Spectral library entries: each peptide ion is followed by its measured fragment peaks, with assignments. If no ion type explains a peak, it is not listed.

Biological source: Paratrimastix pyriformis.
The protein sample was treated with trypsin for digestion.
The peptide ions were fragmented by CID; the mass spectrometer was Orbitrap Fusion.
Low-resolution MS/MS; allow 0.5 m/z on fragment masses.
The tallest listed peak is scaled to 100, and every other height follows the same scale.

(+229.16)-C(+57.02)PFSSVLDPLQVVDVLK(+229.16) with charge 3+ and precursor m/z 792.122
376.3 82 y1
377.3 11 y1 isotope
390.2 6 b1
489.4 53 y2
490.3 16 y2 isotope
588.2 12 y3
616.8 10 b9++
620.4 7 y9++
677.8 6 y10++
703.5 28 y4
704.4 6 y4 isotope
802.5 25 y5
803.4 8 y5 isotope
836.6 30 b13++
894.1 20 b14++
901.4 12 y6
902.5 6 y6 isotope
907.3 9 b6
908.4 6 b6 isotope
943.4 48 b15++
1000.3 100 b16++
1020.5 23 b7
1021.4 12 b7 isotope
1029.7 5 y7
1135.7 43 b8
1136.6 22 b8 isotope
Confidence in the match: 99%